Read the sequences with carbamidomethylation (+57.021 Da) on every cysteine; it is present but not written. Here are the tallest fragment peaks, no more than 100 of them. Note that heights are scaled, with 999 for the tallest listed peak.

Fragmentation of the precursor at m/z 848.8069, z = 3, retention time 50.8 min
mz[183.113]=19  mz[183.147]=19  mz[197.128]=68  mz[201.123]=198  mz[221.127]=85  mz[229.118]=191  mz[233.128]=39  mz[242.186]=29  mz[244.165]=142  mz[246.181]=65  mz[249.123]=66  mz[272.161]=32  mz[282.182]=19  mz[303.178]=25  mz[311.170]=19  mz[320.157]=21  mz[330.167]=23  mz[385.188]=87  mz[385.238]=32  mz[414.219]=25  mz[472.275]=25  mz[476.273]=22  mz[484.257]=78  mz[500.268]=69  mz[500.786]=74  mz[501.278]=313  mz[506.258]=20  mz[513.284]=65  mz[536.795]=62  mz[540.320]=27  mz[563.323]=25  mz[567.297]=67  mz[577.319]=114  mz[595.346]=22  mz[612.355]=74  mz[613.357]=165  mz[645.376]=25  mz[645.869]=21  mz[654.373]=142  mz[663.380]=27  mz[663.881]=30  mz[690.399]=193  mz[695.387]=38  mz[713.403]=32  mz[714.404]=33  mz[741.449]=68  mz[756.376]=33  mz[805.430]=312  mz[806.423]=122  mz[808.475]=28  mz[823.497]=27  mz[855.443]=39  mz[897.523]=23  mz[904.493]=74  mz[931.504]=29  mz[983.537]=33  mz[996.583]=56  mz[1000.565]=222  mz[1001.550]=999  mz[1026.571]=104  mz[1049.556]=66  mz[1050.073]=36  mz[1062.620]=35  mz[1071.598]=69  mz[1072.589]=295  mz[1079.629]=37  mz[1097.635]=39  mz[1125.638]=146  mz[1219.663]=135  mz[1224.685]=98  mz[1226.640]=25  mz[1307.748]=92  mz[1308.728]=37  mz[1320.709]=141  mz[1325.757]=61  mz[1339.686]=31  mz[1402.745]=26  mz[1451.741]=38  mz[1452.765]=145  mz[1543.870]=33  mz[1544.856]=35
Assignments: 197.128 [int PV], 201.123 [a2+], 221.127 [int TF-CO], 229.118 [b2+], 242.186 [int LK], 246.181 [y2+], 249.123 [int TF], 272.161 [int TGL], 330.167 [b3+], 385.188 [int PGMV], 414.219 [int KPGM], 472.275 [a5+], 476.273 [y4+], 484.257 [int PGMVV], 500.268 [b5+], 501.278 [y9++], 536.795 [y10++], 563.323 [b11++], 577.319 [y5+], 595.346 [b6-H2O+], 613.357 [b6+], 654.373 [b13-H2O++], 663.380 [b13++], 663.881 [b13++ isotope], 690.399 [y6+], 741.449 [b7+], 805.430 [y7+], 904.493 [y8+], 983.537 [y9-H2O+], 1001.550 [y9+], 1026.571 [b10+], 1072.589 [y10+], 1079.629 [y20++], 1097.635 [a11+], 1125.638 [b11+], 1219.663 [y11+], 1224.685 [b12+], 1307.748 [b13-H2O+], 1308.728 [b13-NH3+], 1320.709 [y12+], 1325.757 [b13+], 1402.745 [y13-NH3+], 1543.870 [b15+]
Plausible peptides:
1. VETGLLKPGMVVTFAPVN(+0.98)LTTEVK (confidence 99%)
Chemical formula: C116H194N26O35S; Mass error: +2.7 ppm; Intensity explained: 72%; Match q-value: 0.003; From protein: Elongation factor 1-alpha (NEZAVI_LOCUS14427, A0A9P0HRN9); Species: Nezara viridula; Observed mass: 2543.399 Da; Order not fixed by the main ion series: V1-E2, P8-M10, T21-E22, V23-K24

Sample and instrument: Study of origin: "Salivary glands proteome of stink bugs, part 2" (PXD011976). The sample analysed here came from Nezara viridula. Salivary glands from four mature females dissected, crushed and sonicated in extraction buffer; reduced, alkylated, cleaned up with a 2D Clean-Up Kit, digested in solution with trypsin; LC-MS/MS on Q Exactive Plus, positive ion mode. Digestion enzyme: trypsin. Acquisition instrument: Q Exactive Plus.